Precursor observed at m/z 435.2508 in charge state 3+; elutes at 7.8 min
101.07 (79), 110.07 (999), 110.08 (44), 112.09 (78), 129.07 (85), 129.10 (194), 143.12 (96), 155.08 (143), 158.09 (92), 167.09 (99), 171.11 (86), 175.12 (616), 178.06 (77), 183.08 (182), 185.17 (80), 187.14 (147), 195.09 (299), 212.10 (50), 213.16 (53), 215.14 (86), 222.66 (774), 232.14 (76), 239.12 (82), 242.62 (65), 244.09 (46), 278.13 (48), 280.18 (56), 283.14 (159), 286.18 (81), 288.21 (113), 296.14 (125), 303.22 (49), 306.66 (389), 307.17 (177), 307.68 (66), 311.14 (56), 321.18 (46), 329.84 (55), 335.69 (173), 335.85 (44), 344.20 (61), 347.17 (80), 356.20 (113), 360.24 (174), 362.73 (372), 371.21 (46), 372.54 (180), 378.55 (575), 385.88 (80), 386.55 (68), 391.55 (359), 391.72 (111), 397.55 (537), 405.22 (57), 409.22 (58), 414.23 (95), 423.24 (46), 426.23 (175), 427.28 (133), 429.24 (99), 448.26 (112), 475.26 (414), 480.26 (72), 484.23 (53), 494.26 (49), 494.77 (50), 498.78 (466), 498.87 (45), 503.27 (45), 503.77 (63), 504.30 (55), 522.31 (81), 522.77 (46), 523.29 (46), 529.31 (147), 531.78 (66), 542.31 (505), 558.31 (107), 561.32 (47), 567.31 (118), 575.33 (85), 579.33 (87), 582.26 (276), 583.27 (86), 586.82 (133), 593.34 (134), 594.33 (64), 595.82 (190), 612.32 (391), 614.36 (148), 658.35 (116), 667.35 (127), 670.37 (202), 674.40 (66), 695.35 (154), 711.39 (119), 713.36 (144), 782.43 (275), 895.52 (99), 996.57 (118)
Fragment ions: imm(H) = 110.07, imm(R-NH3) = 112.09, y1-H2O = 129.10, a2 = 143.12, b2 = 171.11, GHT-H2O internal = 278.13, a3 = 280.18, TLA internal = 286.18, GHT internal = 296.14, y2 = 303.22, y5^2 = 306.66, y6^2 = 356.20, y3 = 360.24, y10^3 = 378.55, y7^2 = 391.72, y11^3 = 397.55, b4 = 409.22, HTLA internal = 423.24, precursor-H2O^3 = 429.24, y8^2 = 448.26, y4 = 475.26, y9^2 = 498.78, b5-H2O = 504.30, b5 = 522.31, y10-H2O^2 = 558.31, y10^2 = 567.31, b6-H2O = 575.33, b11^2 = 579.33, y11-H2O^2 = 586.82, b6 = 593.34, y11^2 = 595.82, y5 = 612.32, b7-H2O = 674.40, y6 = 711.39, y7 = 782.43, y8 = 895.52, y9 = 996.57
Candidates:
* IGHTLAVHDGRK [weak, 45%]
* IGHTIAVHDGRK [weak, 45%]
Leucine and isoleucine cannot be told apart here.
Neutral mass: 1302.731 Da

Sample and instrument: Taxon: Desulfofundulus sp. TPOSR. Recorded for this sample: strain: TPOSR (DSM 110707); genome: GCF_011393055.1; material: cells; treatment: lactate (20 mM) as electron donor; time: mid-exponential phase. Protein cleavage by trypsin. MS2 spectra: HCD, acquired on Orbitrap Exploris 480.